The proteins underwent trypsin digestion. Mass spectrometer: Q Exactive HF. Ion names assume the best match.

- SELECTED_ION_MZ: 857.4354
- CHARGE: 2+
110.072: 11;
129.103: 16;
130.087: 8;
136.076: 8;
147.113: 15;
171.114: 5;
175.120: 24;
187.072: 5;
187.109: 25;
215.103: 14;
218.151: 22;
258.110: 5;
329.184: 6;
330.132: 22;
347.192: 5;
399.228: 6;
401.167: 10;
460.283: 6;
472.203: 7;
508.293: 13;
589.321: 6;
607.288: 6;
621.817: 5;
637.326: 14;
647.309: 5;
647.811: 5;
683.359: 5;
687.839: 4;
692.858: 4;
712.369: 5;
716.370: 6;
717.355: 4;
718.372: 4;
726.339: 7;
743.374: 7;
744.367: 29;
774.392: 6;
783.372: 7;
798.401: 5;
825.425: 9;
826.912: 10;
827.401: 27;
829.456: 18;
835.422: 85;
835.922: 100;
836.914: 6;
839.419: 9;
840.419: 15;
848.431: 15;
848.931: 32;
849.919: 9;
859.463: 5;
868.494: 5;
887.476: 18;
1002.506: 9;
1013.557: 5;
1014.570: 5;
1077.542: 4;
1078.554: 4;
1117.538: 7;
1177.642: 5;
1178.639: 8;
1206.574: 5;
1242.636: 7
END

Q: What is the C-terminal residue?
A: R (arginine).

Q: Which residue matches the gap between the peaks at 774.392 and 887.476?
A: The residue mass of leucine or isoleucine (L/I) is 113.084, which matches the gap of 113.084.

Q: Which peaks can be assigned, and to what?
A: y1 +R = 175.120, y4 +SVF = 508.293, y5 +E = 637.326, y6 +H = 774.392, y7 +L = 887.476, y8 +D = 1002.506, y9 +D = 1117.538, b6 = 712.369, b7 +D = 827.401, b9 +LH = 1077.542, b10 +E = 1206.574, b11++ +S = 647.309, y13-NH3++ = 798.401, b12-H2O++ = 687.839, a2 = 171.114, precursor-H2O++ = 848.431, precursor-NH3++ = 848.931, imm H = 110.072, b11++ iso1 = 647.811, b9 iso1 = 1078.554

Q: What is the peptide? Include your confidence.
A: TPLERDDLHESVFR
Reliability: very high

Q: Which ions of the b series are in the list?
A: b6, b7, b9, b10 and b11.

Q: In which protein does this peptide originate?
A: Dystonin (DST, Q03001), residues 1092 to 1105.

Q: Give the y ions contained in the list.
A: y1, y4, y5, y6, y7, y8 and y9.

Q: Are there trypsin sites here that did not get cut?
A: Yes; the enzyme missed 1, after R5.